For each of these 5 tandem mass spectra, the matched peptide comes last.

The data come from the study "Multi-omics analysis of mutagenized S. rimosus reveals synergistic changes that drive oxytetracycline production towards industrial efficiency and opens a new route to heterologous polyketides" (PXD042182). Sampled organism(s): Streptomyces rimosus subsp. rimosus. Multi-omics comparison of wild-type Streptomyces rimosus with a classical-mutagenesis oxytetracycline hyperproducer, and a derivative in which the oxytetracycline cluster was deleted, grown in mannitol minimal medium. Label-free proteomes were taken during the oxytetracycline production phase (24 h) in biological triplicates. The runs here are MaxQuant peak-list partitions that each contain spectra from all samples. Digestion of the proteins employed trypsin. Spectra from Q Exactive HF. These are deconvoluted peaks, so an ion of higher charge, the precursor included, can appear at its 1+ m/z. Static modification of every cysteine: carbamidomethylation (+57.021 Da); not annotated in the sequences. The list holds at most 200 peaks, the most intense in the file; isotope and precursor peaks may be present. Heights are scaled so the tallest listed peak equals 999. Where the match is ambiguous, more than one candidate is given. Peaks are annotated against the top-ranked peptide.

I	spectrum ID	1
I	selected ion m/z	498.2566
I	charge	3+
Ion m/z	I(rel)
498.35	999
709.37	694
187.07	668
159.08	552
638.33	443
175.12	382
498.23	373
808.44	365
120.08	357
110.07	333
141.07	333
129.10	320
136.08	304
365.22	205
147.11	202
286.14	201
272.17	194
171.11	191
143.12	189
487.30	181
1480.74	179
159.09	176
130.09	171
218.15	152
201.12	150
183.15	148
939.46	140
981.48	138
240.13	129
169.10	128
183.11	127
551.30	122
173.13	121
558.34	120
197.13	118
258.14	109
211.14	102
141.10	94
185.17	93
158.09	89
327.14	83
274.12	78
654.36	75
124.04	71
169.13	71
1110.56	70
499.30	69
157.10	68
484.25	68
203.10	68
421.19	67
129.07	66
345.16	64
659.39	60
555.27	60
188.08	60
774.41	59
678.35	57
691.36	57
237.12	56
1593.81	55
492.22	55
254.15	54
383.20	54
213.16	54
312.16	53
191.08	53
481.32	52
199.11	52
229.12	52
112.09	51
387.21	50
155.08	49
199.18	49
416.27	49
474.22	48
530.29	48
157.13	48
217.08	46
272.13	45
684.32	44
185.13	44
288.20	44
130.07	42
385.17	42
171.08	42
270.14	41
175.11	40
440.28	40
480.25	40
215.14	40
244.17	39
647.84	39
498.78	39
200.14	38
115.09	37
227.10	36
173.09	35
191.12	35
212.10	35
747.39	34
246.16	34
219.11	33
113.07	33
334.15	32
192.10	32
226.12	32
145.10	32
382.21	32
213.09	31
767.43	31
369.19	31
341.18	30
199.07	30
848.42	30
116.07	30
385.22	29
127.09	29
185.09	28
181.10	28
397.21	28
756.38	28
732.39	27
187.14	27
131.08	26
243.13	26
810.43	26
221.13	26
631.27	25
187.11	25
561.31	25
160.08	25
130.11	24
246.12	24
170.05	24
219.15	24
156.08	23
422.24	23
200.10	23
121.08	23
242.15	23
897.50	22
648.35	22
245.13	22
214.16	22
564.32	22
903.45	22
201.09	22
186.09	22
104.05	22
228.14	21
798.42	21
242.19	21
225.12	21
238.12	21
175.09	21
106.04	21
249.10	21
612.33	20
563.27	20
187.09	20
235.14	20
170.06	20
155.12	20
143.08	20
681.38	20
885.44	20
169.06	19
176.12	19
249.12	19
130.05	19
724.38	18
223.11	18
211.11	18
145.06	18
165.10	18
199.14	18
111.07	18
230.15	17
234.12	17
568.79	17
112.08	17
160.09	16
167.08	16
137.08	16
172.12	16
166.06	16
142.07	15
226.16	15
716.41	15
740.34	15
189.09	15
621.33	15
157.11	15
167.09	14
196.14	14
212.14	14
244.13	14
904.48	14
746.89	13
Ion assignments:
- y1 +R, 175.12
- y2 +L, 288.20
- y3 +Q, 416.27
- y4 +A, 487.30
- y5 +A, 558.34
- y6 +T, 659.39
- y7 +D, 774.41
- y8 +E, 903.45
- b2 +TT, 203.10
- y1-H2O, 157.11
- y1-NH3, 158.09
- y8-H2O, 885.44
- b2-H2O, 185.09
- a2, 175.11
- R-NH3 immonium, 112.09
- F immonium, 120.08
- F immonium M+1, 121.08
- y1 M+1, 176.12
Putative peptide: TTPAAFEDTAAQLR with an M+1 precursor [probable]
Mods: none | Backbone bonds with an ion: 9 of 13 | Observed mass: 1491.748 Da (M+1 peak)

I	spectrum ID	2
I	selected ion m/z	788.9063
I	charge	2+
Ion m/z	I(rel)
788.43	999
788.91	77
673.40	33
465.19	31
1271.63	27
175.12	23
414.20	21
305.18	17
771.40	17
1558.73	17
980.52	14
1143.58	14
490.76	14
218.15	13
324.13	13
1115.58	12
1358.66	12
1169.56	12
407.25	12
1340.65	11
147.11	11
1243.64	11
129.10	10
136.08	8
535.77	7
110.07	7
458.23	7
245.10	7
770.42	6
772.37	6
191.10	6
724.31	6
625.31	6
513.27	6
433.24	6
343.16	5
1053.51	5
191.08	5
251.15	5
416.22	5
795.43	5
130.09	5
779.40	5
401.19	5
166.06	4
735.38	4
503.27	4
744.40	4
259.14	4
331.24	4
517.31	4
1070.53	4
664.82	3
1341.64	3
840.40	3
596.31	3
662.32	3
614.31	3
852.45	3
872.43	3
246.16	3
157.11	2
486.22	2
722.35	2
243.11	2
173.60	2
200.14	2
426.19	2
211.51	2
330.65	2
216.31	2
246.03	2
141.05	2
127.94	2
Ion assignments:
- y1 +K, 147.11
- y2 +A, 218.15
- y3 +S, 305.18
- y4 +Q, 433.24
- y5 +Y, 596.31
- y10, 1169.56
- b2 +IH, 251.15
- b3 +R, 407.25
- b6 +PYQ, 795.43
- b7 +G, 852.45
- b8 +Q, 980.52
- b8²⁺, 490.76
- b9 +Y, 1143.58
- b10 +Q, 1271.63
- b11 +S, 1358.66
- y1-H2O, 129.10
- y1-NH3, 130.09
- y2-H2O, 200.14
- y4-NH3, 416.22
- b11-H2O, 1340.65
- a9, 1115.58
- a10, 1243.64
- precursor-H2O²⁺, 779.40
- H immonium, 110.07
- Y immonium, 136.08
- b11-H2O M+1, 1341.64
Putative peptide: IHRPYQGQYQSAK with an M+1 precursor [confident]
Mods: none | Backbone bonds with an ion: 9 of 12 | Observed mass: 1575.798 Da (M+1 peak)

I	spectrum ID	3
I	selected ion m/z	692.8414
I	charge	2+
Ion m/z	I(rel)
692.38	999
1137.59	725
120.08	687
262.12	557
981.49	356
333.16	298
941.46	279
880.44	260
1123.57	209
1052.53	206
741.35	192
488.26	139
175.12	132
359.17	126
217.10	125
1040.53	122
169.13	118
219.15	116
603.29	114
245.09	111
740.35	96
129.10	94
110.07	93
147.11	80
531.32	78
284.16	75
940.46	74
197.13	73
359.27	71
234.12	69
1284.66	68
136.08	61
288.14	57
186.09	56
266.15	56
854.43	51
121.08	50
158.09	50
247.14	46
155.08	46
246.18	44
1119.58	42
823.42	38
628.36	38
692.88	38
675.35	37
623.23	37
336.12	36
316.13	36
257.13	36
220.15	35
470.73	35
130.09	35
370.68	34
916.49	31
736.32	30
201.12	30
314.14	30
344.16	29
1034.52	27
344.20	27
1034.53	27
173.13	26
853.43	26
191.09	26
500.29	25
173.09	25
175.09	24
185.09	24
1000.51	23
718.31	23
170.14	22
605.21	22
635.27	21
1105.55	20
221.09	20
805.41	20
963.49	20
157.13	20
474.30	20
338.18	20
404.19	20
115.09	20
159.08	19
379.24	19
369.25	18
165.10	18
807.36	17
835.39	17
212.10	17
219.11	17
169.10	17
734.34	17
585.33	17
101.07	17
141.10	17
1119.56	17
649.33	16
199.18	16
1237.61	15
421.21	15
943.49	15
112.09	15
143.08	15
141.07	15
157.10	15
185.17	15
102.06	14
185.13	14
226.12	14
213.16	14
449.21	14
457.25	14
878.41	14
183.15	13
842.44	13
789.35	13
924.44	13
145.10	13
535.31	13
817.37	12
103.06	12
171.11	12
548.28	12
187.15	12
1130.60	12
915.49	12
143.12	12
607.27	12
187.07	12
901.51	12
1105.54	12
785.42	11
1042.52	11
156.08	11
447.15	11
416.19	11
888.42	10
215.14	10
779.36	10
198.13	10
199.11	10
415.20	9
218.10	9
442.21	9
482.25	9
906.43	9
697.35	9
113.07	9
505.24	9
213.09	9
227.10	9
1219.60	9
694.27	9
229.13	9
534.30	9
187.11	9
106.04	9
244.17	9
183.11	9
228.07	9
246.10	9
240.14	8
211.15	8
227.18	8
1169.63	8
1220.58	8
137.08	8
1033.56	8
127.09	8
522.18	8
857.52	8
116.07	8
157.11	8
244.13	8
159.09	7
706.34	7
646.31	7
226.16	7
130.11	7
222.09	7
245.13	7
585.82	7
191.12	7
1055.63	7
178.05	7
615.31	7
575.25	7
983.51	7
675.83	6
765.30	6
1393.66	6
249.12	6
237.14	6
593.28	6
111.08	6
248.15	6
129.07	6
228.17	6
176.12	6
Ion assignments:
- y1 +K, 147.11
- y2 +V, 246.18
- y3 +L, 359.27
- y4 +D, 474.30
- y5 +G, 531.32
- y7 +EY, 823.42
- y8 +G, 880.44
- y9 +T, 981.49
- y10 +A, 1052.53
- y11 +A, 1123.57
- y12 +N, 1237.61
- b2 +FN, 262.12
- b3 +A, 333.16
- b4 +A, 404.19
- b5 +T, 505.24
- y1-H2O, 129.10
- y1-NH3, 130.09
- y2-H2O, 228.17
- y7-H2O, 805.41
- y9-H2O, 963.49
- y10-H2O, 1034.52
- y11-H2O, 1105.55
- y12-H2O, 1219.60
- b2-NH3, 245.09
- b3-NH3, 316.13
- a2, 234.12
- internal-AA-CO, 115.09
- internal-TG-H2O, 141.07
- internal-AA, 143.08
- internal-AT-CO, 145.10
- internal-AT-H2O, 155.08
- internal-NA-CO, 158.09
- internal-TG, 159.08
- internal-AT, 173.09
- internal-LV-CO, 185.17
- internal-NA, 186.09
- internal-GE, 187.07
- internal-LV, 213.16
- internal-YG, 221.09
- internal-AAT-H2O, 226.12
- internal-AAT, 244.13
- internal-NAA, 257.13
- internal-YGD, 336.12
- E immonium, 102.06
- F immonium, 120.08
- Y immonium, 136.08
- F immonium M+1, 121.08
- y1-H2O M+1, 130.11
- Y immonium M+1, 137.08
- internal-YG M+1, 222.09
- b2-NH3 M+1, 246.10
Putative peptide: FNAATGEYGDLVK [confident]
Mods: none | Backbone bonds with an ion: 11 of 12 | Observed mass: 1383.668 Da

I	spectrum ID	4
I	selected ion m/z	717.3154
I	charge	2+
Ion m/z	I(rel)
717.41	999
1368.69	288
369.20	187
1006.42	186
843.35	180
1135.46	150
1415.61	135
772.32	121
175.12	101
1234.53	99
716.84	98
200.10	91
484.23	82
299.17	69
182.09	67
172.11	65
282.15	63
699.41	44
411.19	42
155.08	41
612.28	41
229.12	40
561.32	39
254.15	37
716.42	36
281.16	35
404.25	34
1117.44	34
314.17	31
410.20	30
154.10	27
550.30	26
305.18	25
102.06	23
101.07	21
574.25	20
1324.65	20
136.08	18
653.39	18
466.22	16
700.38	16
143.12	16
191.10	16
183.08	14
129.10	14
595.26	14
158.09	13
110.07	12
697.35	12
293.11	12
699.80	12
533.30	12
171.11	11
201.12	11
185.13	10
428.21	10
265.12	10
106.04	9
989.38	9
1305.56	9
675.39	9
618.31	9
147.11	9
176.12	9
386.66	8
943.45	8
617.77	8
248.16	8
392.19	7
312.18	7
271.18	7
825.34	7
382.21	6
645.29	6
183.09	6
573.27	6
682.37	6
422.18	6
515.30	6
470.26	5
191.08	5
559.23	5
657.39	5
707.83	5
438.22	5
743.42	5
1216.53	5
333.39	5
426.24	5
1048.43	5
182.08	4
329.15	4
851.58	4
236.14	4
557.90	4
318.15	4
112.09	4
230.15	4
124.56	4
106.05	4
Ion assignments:
- y1 +R, 175.12
- y2 +H, 312.18
- y3 +G, 369.20
- y4 +N[+0.9840], 484.23
- y5 +Q, 612.28
- y6 +C, 772.32
- y6²⁺, 386.66
- y7 +A, 843.35
- y7²⁺, 422.18
- y8 +Y, 1006.42
- y9 +E, 1135.46
- y10 +V, 1234.53
- y10²⁺, 617.77
- y11 +A, 1305.56
- b2 +QA, 200.10
- b3 +V, 299.17
- b4 +E, 428.21
- y1-NH3, 158.09
- y4-H2O, 466.22
- y5-NH3, 595.26
- y8-NH3, 989.38
- y9-H2O, 1117.44
- y9-H2O²⁺, 559.23
- y10-H2O, 1216.53
- b2-H2O, 182.09
- b2-NH3, 183.08
- b3-H2O, 281.16
- b3-NH3, 282.15
- b4-H2O, 410.20
- b4-NH3, 411.19
- b5-H2O, 573.27
- b5-NH3, 574.25
- b6-NH3, 645.29
- a1, 101.07
- a2, 172.11
- a3, 271.18
- internal-AV-CO, 143.12
- internal-AV, 171.11
- internal-VE-CO, 201.12
- internal-VE, 229.12
- internal-EY-CO, 265.12
- internal-EY, 293.11
- internal-VEY, 392.19
- E immonium, 102.06
- H immonium, 110.07
- R-NH3 immonium, 112.09
- Y immonium, 136.08
- y1 M+1, 176.12
- b2-H2O M+1, 183.09
Putative peptide: QAVEYACQN[+0.9840]GHR [confident]
Mods: deamidation on N9 | Backbone bonds with an ion: 11 of 11 | Observed mass: 1432.616 Da

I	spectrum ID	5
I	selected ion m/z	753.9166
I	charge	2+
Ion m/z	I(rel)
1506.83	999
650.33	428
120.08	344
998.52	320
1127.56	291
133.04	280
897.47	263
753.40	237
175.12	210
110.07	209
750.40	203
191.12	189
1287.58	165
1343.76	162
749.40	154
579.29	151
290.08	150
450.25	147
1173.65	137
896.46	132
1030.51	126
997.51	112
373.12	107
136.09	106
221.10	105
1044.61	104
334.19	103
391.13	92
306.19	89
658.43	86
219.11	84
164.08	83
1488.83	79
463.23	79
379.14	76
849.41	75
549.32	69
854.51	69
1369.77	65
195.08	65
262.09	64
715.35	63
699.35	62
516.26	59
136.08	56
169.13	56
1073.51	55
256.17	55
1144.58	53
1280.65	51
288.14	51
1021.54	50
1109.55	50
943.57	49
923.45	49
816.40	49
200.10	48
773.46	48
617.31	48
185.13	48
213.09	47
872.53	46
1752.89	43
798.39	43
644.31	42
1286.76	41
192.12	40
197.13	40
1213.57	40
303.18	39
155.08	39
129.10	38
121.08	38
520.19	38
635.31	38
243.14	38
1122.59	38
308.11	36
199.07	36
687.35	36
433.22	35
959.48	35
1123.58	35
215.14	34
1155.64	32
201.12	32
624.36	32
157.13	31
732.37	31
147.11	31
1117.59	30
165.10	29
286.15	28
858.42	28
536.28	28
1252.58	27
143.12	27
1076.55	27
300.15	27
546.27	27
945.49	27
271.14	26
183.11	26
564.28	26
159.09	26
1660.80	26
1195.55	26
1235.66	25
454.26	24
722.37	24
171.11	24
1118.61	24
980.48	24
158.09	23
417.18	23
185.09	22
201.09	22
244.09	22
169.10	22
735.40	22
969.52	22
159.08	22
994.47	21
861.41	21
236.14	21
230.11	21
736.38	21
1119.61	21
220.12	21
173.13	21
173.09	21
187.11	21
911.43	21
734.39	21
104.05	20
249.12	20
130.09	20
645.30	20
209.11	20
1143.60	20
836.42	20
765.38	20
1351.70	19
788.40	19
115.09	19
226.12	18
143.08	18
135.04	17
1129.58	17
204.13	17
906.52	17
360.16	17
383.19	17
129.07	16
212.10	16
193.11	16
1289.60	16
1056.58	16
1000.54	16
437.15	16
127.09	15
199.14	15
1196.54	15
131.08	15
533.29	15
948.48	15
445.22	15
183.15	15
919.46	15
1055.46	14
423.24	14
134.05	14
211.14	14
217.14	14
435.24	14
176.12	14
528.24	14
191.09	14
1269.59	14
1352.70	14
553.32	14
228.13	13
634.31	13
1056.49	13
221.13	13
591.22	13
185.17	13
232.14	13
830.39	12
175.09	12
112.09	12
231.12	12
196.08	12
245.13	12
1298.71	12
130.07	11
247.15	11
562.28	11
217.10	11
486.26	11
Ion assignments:
- y1 +R, 175.12
- y2 +G, 232.14
- y6, 658.43
- y7 +D, 773.46
- y8 +V, 872.53
- y9 +A, 943.57
- y10 +T, 1044.61
- y11 +E, 1173.65
- y13 +GI, 1343.76
- b1 +[+26.0157]-H, 164.08
- b2 +G, 221.10
- b3 +I, 334.19
- b4 +E, 463.23
- b5 +T, 564.28
- b6 +A, 635.31
- b7 +V, 734.39
- b8 +D, 849.41
- b9 +V, 948.48
- y1-NH3, 158.09
- y8-H2O, 854.51
- y11-H2O, 1155.64
- b4-H2O, 445.22
- b5-H2O, 546.27
- b6-H2O, 617.31
- b10-H2O²⁺, 516.26
- a1, 136.09
- a2, 193.11
- a3, 306.19
- a4, 435.24
- precursor, 1506.83
- internal-GIE, 300.15
- H immonium, 110.07
- R-NH3 immonium, 112.09
- y1 M+1, 176.12
Putative peptide: [+26.0157]-HGIETAVDVTLLGR [probable]
Mods: an acetaldehyde adduct on the N-terminus | Backbone bonds with an ion: 11 of 13 | Observed mass: 1505.819 Da